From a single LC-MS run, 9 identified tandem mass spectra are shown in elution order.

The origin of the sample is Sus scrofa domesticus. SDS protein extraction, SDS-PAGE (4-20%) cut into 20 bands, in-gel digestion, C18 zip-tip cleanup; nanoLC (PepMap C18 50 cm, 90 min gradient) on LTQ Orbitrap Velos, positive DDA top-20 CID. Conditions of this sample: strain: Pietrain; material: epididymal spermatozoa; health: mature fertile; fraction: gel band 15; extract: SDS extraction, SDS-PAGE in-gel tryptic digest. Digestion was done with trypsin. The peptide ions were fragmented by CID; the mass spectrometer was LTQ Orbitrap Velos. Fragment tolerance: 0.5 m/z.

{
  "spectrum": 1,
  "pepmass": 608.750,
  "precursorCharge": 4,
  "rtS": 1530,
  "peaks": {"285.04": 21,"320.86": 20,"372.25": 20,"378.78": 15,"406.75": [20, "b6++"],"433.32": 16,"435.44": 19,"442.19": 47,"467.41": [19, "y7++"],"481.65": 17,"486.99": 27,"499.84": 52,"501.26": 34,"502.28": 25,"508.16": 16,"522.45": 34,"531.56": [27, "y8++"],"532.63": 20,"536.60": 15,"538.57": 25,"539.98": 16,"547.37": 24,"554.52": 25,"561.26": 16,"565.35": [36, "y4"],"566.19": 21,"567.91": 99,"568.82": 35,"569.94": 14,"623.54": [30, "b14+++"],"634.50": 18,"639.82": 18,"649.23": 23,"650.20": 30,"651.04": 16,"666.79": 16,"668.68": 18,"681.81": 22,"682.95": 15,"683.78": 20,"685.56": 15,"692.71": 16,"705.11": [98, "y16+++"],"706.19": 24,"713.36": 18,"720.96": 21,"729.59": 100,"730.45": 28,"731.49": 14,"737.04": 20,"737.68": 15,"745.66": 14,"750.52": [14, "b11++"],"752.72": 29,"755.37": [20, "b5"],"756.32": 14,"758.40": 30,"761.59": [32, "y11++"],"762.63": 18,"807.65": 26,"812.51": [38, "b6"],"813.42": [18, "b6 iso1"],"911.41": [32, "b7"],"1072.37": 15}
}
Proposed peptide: C[Carbamidomethyl]C[Carbamidomethyl]YRDGVC[Carbamidomethyl]YHQRPDENM[Oxidation]R (99%)
Mods: carbamidomethylation on C1, carbamidomethylation on C2, carbamidomethylation on C8 and oxidation on M17
Calculated monoisotopic mass: 2430.9674 Da
Matched intensity: 23%

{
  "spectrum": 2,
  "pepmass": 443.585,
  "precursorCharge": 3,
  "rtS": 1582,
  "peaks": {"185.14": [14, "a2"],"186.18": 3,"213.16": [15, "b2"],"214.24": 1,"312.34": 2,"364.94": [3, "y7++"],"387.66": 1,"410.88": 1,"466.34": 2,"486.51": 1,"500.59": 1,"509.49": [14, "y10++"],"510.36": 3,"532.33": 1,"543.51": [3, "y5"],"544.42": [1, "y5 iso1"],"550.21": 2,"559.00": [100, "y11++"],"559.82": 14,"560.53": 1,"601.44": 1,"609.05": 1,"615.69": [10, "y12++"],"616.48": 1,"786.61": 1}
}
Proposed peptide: VLVSSDGKPLADK (99%)
Mods: none
Calculated monoisotopic mass: 1327.7347 Da
Matched intensity: 81%
Protein: Inactive ribonuclease-like protein 9 (RNASE9, A0A8D0YG19)
Position in protein: 101-113

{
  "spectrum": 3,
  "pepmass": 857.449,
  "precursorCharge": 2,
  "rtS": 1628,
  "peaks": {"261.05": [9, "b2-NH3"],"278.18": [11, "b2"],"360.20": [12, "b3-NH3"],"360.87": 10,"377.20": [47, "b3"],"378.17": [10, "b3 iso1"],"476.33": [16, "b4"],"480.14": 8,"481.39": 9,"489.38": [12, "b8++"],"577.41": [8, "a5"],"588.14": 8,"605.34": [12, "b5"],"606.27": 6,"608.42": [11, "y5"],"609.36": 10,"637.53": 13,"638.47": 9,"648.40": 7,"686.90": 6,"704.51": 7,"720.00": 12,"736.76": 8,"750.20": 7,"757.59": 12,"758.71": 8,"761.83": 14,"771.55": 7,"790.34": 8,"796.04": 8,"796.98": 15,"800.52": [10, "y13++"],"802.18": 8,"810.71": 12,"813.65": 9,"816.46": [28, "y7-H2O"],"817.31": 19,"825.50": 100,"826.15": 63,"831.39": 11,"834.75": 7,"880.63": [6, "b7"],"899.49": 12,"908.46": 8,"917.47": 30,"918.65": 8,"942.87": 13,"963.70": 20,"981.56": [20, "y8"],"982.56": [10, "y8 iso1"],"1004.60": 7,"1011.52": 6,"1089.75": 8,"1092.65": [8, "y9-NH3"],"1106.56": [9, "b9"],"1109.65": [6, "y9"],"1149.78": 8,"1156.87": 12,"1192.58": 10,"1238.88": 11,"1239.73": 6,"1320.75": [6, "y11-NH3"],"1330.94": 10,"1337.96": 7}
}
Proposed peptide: NYVVEKM[Oxidation]PEKLGYK (99%)
Mods: oxidation on M7
Calculated monoisotopic mass: 1712.8807 Da
Matched intensity: 30%
Protein: Amine oxidase (IL4I1, A0A8D0TQD1)
Position in protein: 165-178

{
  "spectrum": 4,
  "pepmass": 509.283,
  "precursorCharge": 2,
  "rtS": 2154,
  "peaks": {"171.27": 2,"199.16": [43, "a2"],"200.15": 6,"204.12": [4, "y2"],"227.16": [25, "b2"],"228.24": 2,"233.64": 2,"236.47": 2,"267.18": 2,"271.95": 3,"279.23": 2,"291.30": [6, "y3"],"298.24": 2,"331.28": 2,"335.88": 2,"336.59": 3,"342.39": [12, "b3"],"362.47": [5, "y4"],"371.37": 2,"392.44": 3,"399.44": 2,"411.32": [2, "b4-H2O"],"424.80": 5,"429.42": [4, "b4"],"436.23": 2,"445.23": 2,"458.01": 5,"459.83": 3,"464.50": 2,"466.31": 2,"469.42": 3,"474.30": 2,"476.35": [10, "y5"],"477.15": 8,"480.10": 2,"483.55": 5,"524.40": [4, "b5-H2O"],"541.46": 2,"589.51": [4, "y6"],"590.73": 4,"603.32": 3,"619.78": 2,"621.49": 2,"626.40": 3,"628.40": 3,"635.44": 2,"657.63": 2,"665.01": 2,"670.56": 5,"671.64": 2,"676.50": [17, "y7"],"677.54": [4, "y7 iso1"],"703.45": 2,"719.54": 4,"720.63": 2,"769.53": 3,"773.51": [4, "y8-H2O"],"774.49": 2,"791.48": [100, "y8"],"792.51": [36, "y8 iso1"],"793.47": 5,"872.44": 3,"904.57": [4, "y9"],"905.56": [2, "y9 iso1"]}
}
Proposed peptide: LLDSLNASGK (99%)
Mods: none
Calculated monoisotopic mass: 1016.5502 Da
Matched intensity: 69%
Protein: BPI fold containing family A member 3 (BPIFA3, A0A8D0IA51)
Position in protein: 61-70

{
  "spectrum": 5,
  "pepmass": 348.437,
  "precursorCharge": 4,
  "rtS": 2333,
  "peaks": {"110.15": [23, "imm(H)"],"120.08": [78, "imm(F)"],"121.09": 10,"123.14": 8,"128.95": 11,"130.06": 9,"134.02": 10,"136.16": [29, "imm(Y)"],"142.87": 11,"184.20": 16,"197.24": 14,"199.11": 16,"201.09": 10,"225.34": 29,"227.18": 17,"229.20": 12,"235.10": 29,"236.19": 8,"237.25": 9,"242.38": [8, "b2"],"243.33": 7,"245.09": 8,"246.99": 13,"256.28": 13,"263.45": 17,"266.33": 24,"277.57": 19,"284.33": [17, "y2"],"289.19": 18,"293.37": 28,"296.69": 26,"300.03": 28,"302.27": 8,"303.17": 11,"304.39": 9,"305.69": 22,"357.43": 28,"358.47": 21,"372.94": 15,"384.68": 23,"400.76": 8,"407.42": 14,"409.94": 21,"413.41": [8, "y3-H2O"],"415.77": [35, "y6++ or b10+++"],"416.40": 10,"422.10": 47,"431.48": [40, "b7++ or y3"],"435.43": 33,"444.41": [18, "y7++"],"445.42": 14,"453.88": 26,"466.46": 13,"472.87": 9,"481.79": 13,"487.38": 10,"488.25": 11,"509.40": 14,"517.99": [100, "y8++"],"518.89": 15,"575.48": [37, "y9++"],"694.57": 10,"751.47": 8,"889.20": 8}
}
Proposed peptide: KLDFGHYVFHK (99%)
Mods: none
Calculated monoisotopic mass: 1389.7194 Da
Matched intensity: 32%

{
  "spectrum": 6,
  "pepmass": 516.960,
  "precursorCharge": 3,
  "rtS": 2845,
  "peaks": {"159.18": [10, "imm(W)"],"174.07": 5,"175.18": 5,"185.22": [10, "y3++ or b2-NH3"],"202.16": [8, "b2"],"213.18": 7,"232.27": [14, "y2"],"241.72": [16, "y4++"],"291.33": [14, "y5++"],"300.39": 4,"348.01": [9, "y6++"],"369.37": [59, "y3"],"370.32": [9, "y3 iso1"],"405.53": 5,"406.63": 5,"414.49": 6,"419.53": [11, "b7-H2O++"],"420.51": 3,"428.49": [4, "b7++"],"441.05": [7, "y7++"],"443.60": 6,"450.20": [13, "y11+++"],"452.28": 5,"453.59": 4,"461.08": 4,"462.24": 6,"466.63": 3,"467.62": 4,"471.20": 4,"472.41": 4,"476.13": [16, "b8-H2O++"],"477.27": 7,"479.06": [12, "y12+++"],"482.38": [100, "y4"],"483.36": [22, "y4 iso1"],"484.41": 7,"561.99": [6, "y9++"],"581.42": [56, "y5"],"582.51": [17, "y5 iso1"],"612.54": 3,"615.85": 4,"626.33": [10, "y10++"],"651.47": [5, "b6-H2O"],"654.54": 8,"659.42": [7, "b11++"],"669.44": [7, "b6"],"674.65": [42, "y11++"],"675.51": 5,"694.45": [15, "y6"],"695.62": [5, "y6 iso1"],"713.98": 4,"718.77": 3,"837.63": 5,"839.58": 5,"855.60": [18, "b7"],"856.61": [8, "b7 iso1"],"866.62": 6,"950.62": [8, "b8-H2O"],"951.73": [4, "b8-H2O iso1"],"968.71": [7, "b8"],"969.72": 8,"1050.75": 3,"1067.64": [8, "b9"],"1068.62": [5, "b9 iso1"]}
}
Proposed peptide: NSPKELWLVIHGR (99%)
Mods: none
Calculated monoisotopic mass: 1547.8572 Da
Matched intensity: 79%

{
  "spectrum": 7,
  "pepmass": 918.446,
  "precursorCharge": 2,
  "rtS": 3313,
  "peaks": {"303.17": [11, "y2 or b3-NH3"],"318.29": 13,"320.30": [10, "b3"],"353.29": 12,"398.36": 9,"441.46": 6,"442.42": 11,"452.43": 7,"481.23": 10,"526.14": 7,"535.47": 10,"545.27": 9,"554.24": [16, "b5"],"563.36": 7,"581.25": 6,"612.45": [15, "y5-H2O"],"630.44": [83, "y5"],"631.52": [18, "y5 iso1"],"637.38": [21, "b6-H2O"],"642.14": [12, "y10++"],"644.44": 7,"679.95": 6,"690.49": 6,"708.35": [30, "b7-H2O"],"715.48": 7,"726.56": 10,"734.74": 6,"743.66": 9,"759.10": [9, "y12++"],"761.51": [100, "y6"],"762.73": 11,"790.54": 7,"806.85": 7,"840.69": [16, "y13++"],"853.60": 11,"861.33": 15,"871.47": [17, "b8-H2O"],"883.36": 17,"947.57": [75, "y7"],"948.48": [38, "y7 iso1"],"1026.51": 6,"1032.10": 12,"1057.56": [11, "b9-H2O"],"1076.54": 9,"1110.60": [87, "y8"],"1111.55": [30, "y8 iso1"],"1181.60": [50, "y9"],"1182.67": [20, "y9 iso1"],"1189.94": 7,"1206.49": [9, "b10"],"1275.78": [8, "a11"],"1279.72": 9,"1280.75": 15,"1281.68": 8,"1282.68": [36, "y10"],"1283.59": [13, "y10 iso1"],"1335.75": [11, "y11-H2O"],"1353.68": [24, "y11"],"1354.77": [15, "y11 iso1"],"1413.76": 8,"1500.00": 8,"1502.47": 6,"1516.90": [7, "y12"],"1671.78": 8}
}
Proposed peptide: GVYYATAYWMPTEKR (99%)
Mods: none
Calculated monoisotopic mass: 1834.8712 Da
Matched intensity: 71%
Protein: Phospholipase B-like (PLBD1, A0A8D1QID7)
Position in protein: 35-49

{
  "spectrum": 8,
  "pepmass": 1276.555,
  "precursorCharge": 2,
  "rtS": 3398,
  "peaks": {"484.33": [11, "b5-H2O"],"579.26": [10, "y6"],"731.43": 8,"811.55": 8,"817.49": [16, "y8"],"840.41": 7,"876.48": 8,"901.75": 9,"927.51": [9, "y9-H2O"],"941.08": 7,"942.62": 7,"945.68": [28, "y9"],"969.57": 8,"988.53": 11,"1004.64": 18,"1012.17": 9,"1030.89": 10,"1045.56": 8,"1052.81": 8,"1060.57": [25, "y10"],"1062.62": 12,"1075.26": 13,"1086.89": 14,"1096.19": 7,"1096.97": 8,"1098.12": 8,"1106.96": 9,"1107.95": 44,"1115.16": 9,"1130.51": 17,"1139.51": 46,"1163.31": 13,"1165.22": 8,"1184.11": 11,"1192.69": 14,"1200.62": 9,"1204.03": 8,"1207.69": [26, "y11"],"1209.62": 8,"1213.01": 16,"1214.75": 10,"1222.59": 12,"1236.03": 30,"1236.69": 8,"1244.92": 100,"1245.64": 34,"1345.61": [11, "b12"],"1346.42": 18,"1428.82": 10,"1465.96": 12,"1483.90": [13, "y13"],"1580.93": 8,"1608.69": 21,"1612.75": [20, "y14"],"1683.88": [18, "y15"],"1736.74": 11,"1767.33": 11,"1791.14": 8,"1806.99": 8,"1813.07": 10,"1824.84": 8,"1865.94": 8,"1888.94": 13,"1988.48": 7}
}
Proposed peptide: M[Oxidation]GAPEYGM[Oxidation]AEYLFDKHTLGSSES (90%)
Mods: oxidation on M1 and oxidation on M8
Calculated monoisotopic mass: 2551.0883 Da
Matched intensity: 20%

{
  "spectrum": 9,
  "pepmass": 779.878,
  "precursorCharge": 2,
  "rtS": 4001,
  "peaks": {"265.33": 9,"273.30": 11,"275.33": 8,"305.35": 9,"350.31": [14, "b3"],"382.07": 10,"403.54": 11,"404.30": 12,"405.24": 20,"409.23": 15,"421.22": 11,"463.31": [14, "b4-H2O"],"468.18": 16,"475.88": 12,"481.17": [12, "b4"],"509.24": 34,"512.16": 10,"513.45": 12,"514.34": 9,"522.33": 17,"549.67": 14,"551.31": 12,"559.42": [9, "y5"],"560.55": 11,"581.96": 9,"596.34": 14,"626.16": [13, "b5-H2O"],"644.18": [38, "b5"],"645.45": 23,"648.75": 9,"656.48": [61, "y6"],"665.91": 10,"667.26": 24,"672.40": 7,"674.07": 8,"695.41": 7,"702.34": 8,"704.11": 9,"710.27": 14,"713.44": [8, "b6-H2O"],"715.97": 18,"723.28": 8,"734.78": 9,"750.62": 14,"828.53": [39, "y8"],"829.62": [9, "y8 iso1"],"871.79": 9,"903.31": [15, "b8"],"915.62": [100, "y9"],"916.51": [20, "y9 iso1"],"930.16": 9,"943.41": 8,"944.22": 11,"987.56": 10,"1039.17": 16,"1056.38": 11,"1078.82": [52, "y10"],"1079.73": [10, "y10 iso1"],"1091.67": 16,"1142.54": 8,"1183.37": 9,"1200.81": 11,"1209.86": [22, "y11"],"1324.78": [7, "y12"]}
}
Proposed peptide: SFDMYSGDPSLLVK (99%)
Mods: none
Calculated monoisotopic mass: 1557.7385 Da
Matched intensity: 44%